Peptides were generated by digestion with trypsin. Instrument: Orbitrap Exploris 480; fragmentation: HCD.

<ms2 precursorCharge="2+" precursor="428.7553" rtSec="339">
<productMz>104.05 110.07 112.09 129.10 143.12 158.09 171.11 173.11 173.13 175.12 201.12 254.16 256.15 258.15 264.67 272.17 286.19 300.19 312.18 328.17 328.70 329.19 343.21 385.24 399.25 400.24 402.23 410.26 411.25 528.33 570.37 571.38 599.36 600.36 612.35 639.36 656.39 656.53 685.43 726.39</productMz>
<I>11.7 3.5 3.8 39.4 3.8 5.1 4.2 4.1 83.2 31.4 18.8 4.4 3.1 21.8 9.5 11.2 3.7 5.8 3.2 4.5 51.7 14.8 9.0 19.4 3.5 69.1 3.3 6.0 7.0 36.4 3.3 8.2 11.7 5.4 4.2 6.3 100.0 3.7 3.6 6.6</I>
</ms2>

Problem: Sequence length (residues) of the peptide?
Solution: 9 residues in total.

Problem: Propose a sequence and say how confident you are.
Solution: SLGAKGPAR (near certain, 99%)

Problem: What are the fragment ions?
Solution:
112.09: imm. R-NH3
143.12: internal LG-CO
158.09: y1-NH3+
171.11: internal LG
173.13: a2+
175.12: y1+
201.12: b2+
256.15: y5-NH3++
258.15: b3+
264.67: y5++
300.19: y6++
328.70: y7++
329.19: b4+
343.21: y3+
385.24: y8++
400.24: y4+
528.33: y5+
599.36: y6+
639.36: y7-NH3+
656.39: y7+

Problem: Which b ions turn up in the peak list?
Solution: b2, b3 and b4.

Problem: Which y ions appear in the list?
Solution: y1, y3, y4, y5, y6, y7 and y8.

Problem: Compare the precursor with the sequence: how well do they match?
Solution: The calculated m/z comes out at 428.7536, for an error of +4.0 ppm.